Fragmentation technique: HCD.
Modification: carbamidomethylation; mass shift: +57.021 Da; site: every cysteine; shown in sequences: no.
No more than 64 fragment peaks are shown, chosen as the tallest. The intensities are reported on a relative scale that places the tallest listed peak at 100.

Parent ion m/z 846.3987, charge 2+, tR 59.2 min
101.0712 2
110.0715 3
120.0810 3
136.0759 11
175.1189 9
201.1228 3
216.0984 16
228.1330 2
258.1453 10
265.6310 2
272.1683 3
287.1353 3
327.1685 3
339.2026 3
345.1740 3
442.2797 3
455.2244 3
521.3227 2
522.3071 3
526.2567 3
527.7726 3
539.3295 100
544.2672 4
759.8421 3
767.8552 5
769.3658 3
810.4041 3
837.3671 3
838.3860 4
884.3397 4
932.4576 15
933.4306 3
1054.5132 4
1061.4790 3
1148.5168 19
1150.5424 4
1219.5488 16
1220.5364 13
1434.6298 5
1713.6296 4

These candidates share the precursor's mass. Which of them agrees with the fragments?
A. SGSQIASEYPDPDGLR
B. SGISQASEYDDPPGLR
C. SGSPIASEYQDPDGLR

B; SGISQASEYDDPPGLR. b and y ions that find a matching peak: 6 for A, 11 for B and 1 for C.

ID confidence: very strong
Fragment ions: imm. Q at 101.0712, imm. Y at 136.0759, y1 at 175.1189, IS internal at 201.1228, SQ internal at 216.0984, b3 at 258.1453, SQA internal at 287.1353, b4-18 at 327.1685, b4 at 345.1740, y4 at 442.2797, b5-18 at 455.2244, y5-17 at 522.3071, b6-18 at 526.2567, y5 at 539.3295, b6 at 544.2672, y8 at 932.4576, y9 at 1061.4790, y10 at 1148.5168, y11 at 1219.5488, y13 at 1434.6298